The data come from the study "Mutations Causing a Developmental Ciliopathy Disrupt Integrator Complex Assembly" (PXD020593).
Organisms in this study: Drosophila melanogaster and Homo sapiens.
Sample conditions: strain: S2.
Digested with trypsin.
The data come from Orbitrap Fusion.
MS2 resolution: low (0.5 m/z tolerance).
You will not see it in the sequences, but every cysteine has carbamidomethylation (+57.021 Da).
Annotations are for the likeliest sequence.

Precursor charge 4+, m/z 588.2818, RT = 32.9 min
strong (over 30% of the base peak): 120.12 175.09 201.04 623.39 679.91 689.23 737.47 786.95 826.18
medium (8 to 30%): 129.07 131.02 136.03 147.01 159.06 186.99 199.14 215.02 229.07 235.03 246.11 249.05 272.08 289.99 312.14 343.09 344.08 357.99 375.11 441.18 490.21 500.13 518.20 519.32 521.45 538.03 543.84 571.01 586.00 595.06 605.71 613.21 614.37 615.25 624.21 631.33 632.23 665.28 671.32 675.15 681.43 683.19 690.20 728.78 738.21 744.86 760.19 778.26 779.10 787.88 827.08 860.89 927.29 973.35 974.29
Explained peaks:
- imm F, 120.12
- a2, 147.01
- y1 or b2, 175.09
- b3-H2O, 272.08
- b3, 289.99
- y2, 312.14
- y3, 441.18
- b5-H2O, 500.13
- b5, 518.20
- b6-H2O, 613.21
- y10++, 623.39
- b6, 631.33
- b6 M+1, 632.23
- y11++, 679.91
- y5, 689.23
- y5 M+1, 690.20
- y12++, 737.47
- b7, 778.26
- b7 M+1, 779.10
- y13++, 786.95
- y6, 826.18
- y6 M+1, 827.08
- y7, 973.35
- y7 M+1, 974.29
Likeliest peptide: SSDLDLFVDIGNTFHTFEHR
Confidence: confident, 99%
Modified residues: none
Error: -1.9 ppm
Explained intensity: 53%
Observed mass: 2349.098 Da